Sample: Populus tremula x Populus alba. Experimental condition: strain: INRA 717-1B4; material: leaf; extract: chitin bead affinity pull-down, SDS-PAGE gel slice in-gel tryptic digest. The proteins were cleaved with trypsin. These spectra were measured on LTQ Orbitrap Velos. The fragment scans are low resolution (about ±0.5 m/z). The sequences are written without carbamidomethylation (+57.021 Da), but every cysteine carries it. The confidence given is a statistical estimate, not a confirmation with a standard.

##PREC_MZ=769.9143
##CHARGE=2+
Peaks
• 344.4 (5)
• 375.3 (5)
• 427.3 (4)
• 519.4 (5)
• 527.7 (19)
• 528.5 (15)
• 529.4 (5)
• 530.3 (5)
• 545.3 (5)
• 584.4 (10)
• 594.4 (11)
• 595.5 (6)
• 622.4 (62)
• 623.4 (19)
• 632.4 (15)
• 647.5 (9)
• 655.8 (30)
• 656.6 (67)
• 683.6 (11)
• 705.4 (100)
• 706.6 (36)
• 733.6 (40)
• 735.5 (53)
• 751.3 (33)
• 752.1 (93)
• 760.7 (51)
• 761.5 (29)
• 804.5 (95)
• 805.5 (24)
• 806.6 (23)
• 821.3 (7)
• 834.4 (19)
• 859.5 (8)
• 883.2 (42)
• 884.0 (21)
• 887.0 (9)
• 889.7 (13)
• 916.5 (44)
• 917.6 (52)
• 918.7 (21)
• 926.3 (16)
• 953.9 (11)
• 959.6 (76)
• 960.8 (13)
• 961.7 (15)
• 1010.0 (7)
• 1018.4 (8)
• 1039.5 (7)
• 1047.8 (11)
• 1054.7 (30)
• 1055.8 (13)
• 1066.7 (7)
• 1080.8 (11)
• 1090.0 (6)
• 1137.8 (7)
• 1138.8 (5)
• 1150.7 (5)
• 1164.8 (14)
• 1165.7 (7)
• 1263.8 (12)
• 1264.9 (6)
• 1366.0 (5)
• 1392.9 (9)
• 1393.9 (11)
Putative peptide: (pyro)-QFLLHIATGAEVEK
Probability: 99%
Modified residues: cyclisation to pyroglutamate on the N-terminus
Molecular formula: C71H111N17O21
Calculated monoisotopic mass: 1537.8140 Da
Order not fixed by the main ion series: Q1-L3, G9-E11
What each peak is:
| m/z | ion |
|---|---|
| 375.3 | y3 |
| 632.4 | y6 |
| 733.6 | y7 |
| 804.5 | y8 |
| 917.6 | y9 |
| 1054.7 | y10 |
| 584.4 | y11 2+ |
| 622.4 | b5 |
| 735.5 | b6 |
| 806.6 | b7 |
| 1164.8 | b11 |
| 1263.8 | b12 |
| 1392.9 | b13 |
| 1150.7 | y11-NH3 |
| 889.7 | b8-H2O |
| 344.4 | a3 |
| 594.4 | a5 |
| 760.7 | parent-H2O 2+ |
| 623.4 | b5 M+1 |
| 805.5 | y8 M+1 |
| 918.7 | y9 M+1 |
| 1055.8 | y10 M+1 |
| 1165.7 | b11 M+1 |
| 1264.9 | b12 M+1 |